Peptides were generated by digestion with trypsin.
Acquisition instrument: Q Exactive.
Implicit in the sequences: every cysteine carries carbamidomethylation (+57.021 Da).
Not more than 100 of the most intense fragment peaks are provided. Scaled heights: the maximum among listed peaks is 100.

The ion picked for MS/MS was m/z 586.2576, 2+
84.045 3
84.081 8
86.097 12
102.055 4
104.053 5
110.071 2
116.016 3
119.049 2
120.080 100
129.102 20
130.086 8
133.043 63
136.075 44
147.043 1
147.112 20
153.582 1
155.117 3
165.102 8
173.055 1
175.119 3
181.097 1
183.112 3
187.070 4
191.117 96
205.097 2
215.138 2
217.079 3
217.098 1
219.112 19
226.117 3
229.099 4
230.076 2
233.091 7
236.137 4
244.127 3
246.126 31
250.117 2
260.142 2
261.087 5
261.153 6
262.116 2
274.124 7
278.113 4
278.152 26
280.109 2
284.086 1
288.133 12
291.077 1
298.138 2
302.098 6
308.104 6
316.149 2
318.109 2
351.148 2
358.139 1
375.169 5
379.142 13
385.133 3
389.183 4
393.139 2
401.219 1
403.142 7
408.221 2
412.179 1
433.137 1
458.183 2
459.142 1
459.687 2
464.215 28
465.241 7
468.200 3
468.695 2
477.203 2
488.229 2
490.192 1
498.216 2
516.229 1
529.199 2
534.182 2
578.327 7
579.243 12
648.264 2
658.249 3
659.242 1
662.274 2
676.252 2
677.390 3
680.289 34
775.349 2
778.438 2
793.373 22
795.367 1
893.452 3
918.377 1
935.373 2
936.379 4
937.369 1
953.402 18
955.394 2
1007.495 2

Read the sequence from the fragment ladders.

The precursor at m/z 586.2576, charge 2+, has a neutral mass of 1170.501 Da.

y ladder as read from the C-terminus, with water plus a proton (19.018) as the base:
y1 147.112: +128.094 = K
y2 278.152: +131.040 = M
y(n) 464.215: +186.063 = tentatively W, or A + D, or E + G, order unknown
y(n) 579.243: +115.028 = D
y(n) 680.289: +101.046 = T
y(n) 793.373: +113.084 = L/I
y(n) 953.402: +160.029 = C(+57.02)
Mass difference, last y ion to MH+: 218.11 = tentatively A + F, order unknown

b series read N-terminus first; origin at a proton (1.007):
b2 219.112: +218.105 = tentatively A + F, order unknown
b3 379.142: +160.030 = C(+57.02)

What the steps support is {218.105}CLTD{186.063}MK; they leave the rest open. Each L may be isoleucine.

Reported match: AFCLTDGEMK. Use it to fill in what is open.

218.105: AF, 218.106 by calculation
186.063: GE, 186.064 by calculation
Peptide mass: 1170.505 Da (calculated).

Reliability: 0.99
Peak labels: Imm-E-H2O 84.045; Imm-K-NH3 84.081; Imm-L/I 86.097; Imm-E 102.055; Imm-M 104.053; Imm-F 120.080; y1-H2O 129.102; y1-NH3 130.086; Imm-C(cam) 133.043; y1 147.112; int. DG 173.055; int. GE 187.070; a2 191.117; int. LT 215.138; int. TD 217.079; b2 219.112; y2-H2O 260.142; int. EM 261.087; y2 278.152; int. FC-CO 280.109; int. DGE-H2O 284.086; int. DGE 302.098; int. FC 308.104; int. GEM 318.109; a3 351.148; int. CLT 375.169; b3 379.142; y3-H2O 389.183; int. TDGE 403.142; int. DGEM 433.137; y4 464.215; y8-H2O(2+) 468.200; y8-NH3(2+) 468.695; y8(2+) 477.203; int. CLTD 490.192; y5 579.243; y6-H2O 662.274; y6 680.289; y7 793.373; y8-NH3 936.379; y8 953.402